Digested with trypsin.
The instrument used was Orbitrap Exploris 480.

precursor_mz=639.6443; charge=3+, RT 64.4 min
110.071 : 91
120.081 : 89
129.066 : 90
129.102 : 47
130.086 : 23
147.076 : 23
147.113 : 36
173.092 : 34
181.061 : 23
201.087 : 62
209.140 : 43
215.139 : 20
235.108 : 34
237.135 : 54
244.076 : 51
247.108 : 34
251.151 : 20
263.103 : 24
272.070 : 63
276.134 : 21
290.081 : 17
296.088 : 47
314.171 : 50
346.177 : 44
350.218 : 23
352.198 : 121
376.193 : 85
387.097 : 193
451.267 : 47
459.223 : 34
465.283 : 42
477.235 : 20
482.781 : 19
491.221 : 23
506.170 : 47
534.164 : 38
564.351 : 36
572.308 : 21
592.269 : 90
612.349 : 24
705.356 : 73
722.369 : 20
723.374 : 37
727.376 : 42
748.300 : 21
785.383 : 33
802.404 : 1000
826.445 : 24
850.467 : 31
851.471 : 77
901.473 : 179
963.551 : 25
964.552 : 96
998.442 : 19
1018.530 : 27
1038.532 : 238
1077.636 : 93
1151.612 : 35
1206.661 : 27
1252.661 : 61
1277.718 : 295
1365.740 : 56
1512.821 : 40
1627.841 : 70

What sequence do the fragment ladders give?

A precursor at m/z 639.6443 with charge 3+ means a neutral mass of 1915.911 Da.

Starting from water plus a proton (19.018), the y series reads from the C-terminus:
y 376.193: +357.175 = a gap (residues unknown)
y 491.221: +115.028 = D
y 592.269: +101.048 = T
y 705.356: +113.087 = L/I
y 802.404: +97.048 = P
y 901.473: +99.069 = V
y 1038.532: +137.059 = H
y 1151.612: +113.080 = L/I
y 1252.661: +101.049 = T
y 1365.740: +113.079 = L/I
y 1512.821: +147.081 = F
y 1627.841: +115.020 = D
Remaining mass between the last y ion and MH+: 289.08 = a gap consistent with C(+57.02) + E

Partial sequence: {289.08}DFLTLHVPLTD{357.175}. L stands for leucine or isoleucine, which have the same mass.

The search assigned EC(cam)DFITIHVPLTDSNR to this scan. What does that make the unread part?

Gap 289.08 -> EC(cam) (289.073)
Gap 357.175 -> SNR (357.176)
The whole peptide comes to 1915.910 Da, against 1915.911 measured.

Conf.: confident, 99%
Ion assignments: 110.07 -> H immonium, 120.08 -> F immonium, 209.14 -> HV-CO internal, 215.14 -> IT internal, 235.11 -> DF-CO internal, 237.14 -> HV internal, 251.15 -> IH internal, 263.10 -> DF internal, 272.07 -> b2-H2O, 290.08 -> b2, 350.22 -> IHV internal, 352.20 -> TIH internal, 376.19 -> y3, 387.10 -> b3-H2O, 451.27 -> TIHV internal, 465.28 -> ITIH internal, 477.24 -> DFIT internal, 491.22 -> y4, 534.16 -> b4-H2O, 592.27 -> y5, 705.36 -> y6, 748.30 -> b6-H2O, 785.38 -> y7-NH3, 802.40 -> y7, 901.47 -> y8, 998.44 -> b8-H2O, 1038.53 -> y9, 1151.61 -> y10, 1252.66 -> y11, 1365.74 -> y12, 1512.82 -> y13, 1627.84 -> y14